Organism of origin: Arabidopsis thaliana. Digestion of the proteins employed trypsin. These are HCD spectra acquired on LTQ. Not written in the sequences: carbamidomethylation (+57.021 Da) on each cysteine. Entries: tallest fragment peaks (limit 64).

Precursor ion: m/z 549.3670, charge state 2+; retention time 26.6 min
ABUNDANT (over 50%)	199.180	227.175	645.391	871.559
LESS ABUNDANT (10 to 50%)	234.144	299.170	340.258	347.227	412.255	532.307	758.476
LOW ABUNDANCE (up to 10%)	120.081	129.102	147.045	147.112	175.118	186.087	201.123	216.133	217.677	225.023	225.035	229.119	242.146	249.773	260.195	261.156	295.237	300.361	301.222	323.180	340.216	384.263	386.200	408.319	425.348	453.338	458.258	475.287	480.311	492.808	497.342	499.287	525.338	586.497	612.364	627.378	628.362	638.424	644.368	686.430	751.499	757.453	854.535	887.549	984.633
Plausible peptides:
  LLLILGQLSK	very strong
PTMs: none; Chemical formula: C52H96N12O13; Monoisotopic mass: 1096.7220 Da; Matched intensity: 87%; Backbone bonds with an ion: 9 of 9
Peak assignments: {"147.112": "y1", "234.144": "y2", "347.227": "y3", "475.287": "y4", "532.307": "y5", "645.391": "y6", "758.476": "y7", "871.559": "y8", "984.633": "y9", "227.175": "b2", "340.258": "b3", "453.338": "b4", "751.499": "b7", "129.102": "y1-H2O", "216.133": "y2-H2O", "458.258": "y4-NH3", "627.378": "y6-H2O", "628.362": "y6-NH3", "854.535": "y8-NH3", "199.180": "a2", "425.348": "a4", "186.087": "GQ internal", "201.123": "LS internal", "299.170": "LGQ internal", "386.200": "GQLS internal", "412.255": "ILGQ internal"}